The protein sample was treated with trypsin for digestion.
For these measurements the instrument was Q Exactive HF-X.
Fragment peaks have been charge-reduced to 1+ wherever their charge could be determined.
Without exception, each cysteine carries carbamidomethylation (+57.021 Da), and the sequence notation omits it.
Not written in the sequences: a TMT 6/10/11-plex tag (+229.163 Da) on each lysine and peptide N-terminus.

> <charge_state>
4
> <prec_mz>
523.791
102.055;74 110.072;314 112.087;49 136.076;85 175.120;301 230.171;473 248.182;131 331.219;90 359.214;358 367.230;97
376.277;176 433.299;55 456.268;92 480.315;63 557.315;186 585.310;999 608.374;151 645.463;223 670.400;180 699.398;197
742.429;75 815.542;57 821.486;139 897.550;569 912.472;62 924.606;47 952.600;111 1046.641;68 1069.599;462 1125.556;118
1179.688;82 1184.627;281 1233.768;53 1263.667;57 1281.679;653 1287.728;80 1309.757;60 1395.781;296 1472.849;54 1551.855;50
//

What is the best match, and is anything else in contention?
EPEILPDGDHDLKR, 99%

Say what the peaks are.
| m/z | ion |
|---|---|
| 102.055 | immonium E |
| 110.072 | immonium H |
| 112.087 | immonium R-NH3 |
| 175.120 | y1 |
| 230.171 | cleaved tag |
| 331.219 | a1 |
| 359.214 | b1 |
| 456.268 | b2 |
| 557.315 | a3 |
| 585.310 | b3 |
| 645.463 | y3 |
| 897.550 | y5 |
| 1069.599 | y7 |
| 1184.627 | y8 |
| 1263.667 | y9-H2O |
| 1281.679 | y9 |

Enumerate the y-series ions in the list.
y1, y3, y5, y7, y8 and y9.

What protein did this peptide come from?
Fructose-bisphosphate aldolase C (ALDOC, P09972), residues 188 to 201; the same sequence is also encoded elsewhere (other genes: 1).

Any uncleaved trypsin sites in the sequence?
Number missed: 1, directly after K13.